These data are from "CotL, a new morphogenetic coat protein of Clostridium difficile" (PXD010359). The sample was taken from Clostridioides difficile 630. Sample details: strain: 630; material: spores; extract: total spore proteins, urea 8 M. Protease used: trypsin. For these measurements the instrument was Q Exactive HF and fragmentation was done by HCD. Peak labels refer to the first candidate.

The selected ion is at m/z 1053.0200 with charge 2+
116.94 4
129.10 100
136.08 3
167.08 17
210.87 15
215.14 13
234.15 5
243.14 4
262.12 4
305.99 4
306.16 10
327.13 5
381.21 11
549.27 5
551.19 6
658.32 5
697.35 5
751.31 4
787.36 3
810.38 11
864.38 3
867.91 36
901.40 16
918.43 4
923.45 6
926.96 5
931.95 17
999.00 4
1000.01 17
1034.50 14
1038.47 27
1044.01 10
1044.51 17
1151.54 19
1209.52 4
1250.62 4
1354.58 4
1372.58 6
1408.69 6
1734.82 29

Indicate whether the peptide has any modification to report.
No, nothing to report.

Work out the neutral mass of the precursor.
Mass (neutral) 2104.025 Da, computed as (m/z − 1.00728) × 2.

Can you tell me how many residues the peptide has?
The peptide has 18 residues.

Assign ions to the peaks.
y(1)-H2O = 129.10 | immonium Y = 136.08 | a(2) = 215.14 | y(2) = 234.15 | b(2) = 243.14 | int. PND = 327.13 | y(3) = 381.21 | y(5) = 658.32 | b(6) = 697.35 | y(6) = 787.36 | y(14)-H2O++ = 810.38 | y(15)++ = 867.91 | y(7) = 901.40 | y(16)-NH3++ = 923.45 | y(16)++ = 931.95 | y(8) = 1038.47 | precursor-H2O++ = 1044.01 | precursor-NH3++ = 1044.51 | y(9) = 1151.54 | y(10) = 1250.62 | y(12) = 1408.69 | y(15) = 1734.82

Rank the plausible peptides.
EIKPNDSAVLHNENYFSK
ID confidence: 99%

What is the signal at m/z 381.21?
The ion at m/z 381.21 is y(3), corresponding to the last 3 residues (FSK), charge 1+.

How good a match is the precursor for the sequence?
The calculated m/z equals 1053.0185; accordingly, the error equals +1.4 ppm.